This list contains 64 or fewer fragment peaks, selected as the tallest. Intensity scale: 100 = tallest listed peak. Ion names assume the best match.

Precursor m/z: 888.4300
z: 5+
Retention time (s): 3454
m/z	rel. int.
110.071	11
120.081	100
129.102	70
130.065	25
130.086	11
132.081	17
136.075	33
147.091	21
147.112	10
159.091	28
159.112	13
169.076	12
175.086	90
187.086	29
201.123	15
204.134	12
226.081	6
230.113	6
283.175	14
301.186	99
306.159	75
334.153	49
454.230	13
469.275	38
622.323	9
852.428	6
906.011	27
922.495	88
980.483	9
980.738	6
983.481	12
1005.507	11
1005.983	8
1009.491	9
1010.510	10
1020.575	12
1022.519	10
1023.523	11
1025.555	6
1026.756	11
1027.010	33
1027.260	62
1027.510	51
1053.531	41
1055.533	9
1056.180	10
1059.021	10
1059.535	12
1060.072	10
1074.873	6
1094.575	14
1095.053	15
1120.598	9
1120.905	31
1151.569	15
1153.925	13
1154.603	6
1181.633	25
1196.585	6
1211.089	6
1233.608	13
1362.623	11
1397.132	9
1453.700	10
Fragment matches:
- y1 +K, 147.112
- y2 +G, 204.134
- y3 +P, 301.186
- y5 +PA, 469.275
- y9, 922.495
- y10 +M, 1053.531
- y11 +K, 1181.633
- y30+++, 1120.905
- y31+++ +V, 1153.925
- y32+++ +Q, 1196.585
- b2 +FW, 334.153
- y1-H2O, 129.102
- y1-NH3, 130.086
- y3-H2O, 283.175
- a2, 306.159
- int. SL, 201.123
- int. TQ, 230.113
- int. PINE, 454.230
- immonium H, 110.071
- immonium F, 120.081
- immonium Y, 136.075
- immonium W, 159.091
Proposed peptides:
1) FWSVDDTQVHTEYSSLRSIVVAN(+0.98)YEESIKMPINEPAPGK [50%]
2) FWSVDDTQ(+0.98)VHTEYSSLRSIVVANYEESIKMPINEPAPGK [30%]
3) FWSVDDTQVHTEYSSLRSIVVANYEESIKMPINEPAPGK picked at isotope +1 [10%]
Source protein: 4-hydroxyphenylpyruvate dioxygenase (HPD, P32754)
Residues: 209-247
Protein's organism: Homo sapiens

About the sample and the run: Sample origin: Homo sapiens. Proteins were digested with trypsin. Precursors were fragmented using HCD.